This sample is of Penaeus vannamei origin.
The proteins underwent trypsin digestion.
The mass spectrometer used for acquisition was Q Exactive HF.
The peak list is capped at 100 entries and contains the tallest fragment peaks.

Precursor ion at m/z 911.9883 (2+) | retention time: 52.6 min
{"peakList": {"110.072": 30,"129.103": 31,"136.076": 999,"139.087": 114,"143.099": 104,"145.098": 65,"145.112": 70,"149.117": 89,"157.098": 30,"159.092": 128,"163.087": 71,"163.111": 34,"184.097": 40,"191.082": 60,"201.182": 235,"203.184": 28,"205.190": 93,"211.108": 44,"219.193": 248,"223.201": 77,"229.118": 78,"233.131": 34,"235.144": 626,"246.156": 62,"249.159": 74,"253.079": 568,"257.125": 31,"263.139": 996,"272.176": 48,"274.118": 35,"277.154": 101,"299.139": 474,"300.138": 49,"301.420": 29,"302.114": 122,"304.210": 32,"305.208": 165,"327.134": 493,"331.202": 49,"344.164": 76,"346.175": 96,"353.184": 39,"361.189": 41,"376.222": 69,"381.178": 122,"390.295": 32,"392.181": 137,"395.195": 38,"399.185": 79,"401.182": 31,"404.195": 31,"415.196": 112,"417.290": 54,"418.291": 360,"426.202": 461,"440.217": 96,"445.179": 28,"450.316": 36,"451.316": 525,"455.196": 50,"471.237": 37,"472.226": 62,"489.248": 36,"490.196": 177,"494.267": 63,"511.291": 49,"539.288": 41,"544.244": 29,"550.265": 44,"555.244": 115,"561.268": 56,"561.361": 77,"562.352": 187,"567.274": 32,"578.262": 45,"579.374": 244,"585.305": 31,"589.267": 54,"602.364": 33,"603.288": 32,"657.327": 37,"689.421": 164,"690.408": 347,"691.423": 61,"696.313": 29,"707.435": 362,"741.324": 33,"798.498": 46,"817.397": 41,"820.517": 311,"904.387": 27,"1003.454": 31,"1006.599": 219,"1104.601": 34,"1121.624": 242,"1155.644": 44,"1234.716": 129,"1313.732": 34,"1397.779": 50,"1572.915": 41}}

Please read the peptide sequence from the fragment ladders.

The precursor ion at m/z 911.9883 carries charge 2+, so its neutral mass is 1821.962 Da.

y ladder from the C-terminus, baseline water + proton = 19.018:
y1 451.316: +432.298 = K(+304.21)
y2 579.374: +128.058 = Q
y3 707.435: +128.061 = Q
y4 820.517: +113.082 = L/I
y5 1006.599: +186.082 = W
y6 1121.624: +115.025 = D
y7 1234.716: +113.092 = L/I
y8 1397.779: +163.063 = Y
From the final y ion to the whole peptide (MH+): 425.19 = a gap (residues unknown)

b series, N-terminal residue first, counted from a proton (1.007):
b2 263.139: +262.132 = a gap that could be V + Y
b3 426.202: +163.063 = Y
b4 589.267: +163.065 = Y
b(n) 1003.454: +414.187 = a gap (residues unknown)

These steps get as far as <262.132>YYLDWLQQK(itraq8), leaving the gaps open. Mass does not tell L from I, so L stands for either.

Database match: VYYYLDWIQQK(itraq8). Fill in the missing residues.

The gap of 262.132 is VY, calculated 262.132.
Its calculated mass is 1821.961 Da, and the precursor gives 1821.962.

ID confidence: 0.99
Assigned peaks:
- y1, 451.316
- y2, 579.374
- y3, 707.435
- y4, 820.517
- y5, 1006.599
- y6, 1121.624
- y7, 1234.716
- y8, 1397.779
- b2, 263.139
- b3, 426.202
- b4, 589.267
- b7, 1003.454
- y2-NH3, 562.352
- y3-H2O, 689.421
- y3-NH3, 690.408
- y6-NH3, 1104.601
- a2, 235.144
- a4, 561.268
- int LD, 229.118
- int YL-CO, 249.159
- int QQ, 257.125
- int DW-CO, 274.118
- int YL, 277.154
- int YY-CO, 299.139
- int DW, 302.114
- int YY, 327.134
- int YLD, 392.181
- int LDW, 415.196
- int YYL, 440.217
- int YYY, 490.196
- int YYLD, 555.244
- int YLDW, 578.262
- immonium Y, 136.076
- immonium W, 159.092